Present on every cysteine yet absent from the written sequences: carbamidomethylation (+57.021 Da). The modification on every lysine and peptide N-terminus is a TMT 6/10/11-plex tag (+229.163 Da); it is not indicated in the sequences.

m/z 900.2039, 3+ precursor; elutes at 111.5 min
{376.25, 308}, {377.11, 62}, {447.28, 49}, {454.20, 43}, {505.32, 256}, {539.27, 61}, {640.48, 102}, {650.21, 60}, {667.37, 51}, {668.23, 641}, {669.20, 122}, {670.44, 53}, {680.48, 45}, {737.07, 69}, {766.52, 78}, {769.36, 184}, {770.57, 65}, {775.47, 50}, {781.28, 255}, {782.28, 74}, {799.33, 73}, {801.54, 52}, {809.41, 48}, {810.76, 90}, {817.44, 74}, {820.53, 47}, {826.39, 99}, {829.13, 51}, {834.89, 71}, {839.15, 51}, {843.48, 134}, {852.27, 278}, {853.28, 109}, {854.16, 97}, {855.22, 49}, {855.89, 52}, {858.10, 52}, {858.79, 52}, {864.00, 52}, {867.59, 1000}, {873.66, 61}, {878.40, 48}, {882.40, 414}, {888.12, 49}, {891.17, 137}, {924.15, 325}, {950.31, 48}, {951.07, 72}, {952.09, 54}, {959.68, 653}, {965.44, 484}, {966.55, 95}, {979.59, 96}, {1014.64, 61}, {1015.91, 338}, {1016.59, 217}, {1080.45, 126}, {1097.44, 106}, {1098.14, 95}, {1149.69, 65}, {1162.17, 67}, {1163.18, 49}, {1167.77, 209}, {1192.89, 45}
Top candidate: LALIEPITSPIENIIAIYEK (prob. 99%)
Formula: C121[13C]8H214N24[15N]2O35
Theoretical neutral mass: 2697.5974 Da
Precursor mass error: -2.8 ppm
Matched intensity: 67%
Bonds covered: 12 of 19
Taxon: Homo sapiens
Identified fragments: 376.25 [y1]; 377.11 [y1 iso1]; 505.32 [y2]; 640.48 [b4]; 650.21 [y3-18]; 668.23 [y3]; 669.20 [y3 iso1]; 766.52 [y11^2+]; 769.36 [b5]; 781.28 [y4]; 782.28 [y4 iso1]; 810.76 [b13^2+]; 852.27 [y5]; 853.28 [y5 iso1]; 867.59 [b14^2+]; 924.15 [b15^2+]; 959.68 [b16^2+]; 965.44 [y6]; 966.55 [y6 iso1]; 979.59 [b7]; 1015.91 [b17^2+]; 1080.45 [b8]; 1097.44 [b18^2+]; 1162.17 [b19^2+]; 1167.77 [b9]

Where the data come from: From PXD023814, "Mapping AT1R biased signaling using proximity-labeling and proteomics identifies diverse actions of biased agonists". Origin (species): Homo sapiens. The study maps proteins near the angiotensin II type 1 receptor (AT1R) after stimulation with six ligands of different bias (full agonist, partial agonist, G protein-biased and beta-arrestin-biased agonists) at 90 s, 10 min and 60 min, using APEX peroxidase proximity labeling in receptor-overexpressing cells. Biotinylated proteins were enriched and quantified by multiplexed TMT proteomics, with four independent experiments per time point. Recorded for this sample: material: cells (streptavidin-enriched proximity-labeled proteins); genotype: doxycycline-inducible AT1R-APEX overexpression; extract: biotin-streptavidin enrichment; method: TMT multiplexed labeling, Orbitrap. Protease: trypsin. Peptide fragmentation: CID. Fragment tolerance: 0.5 m/z.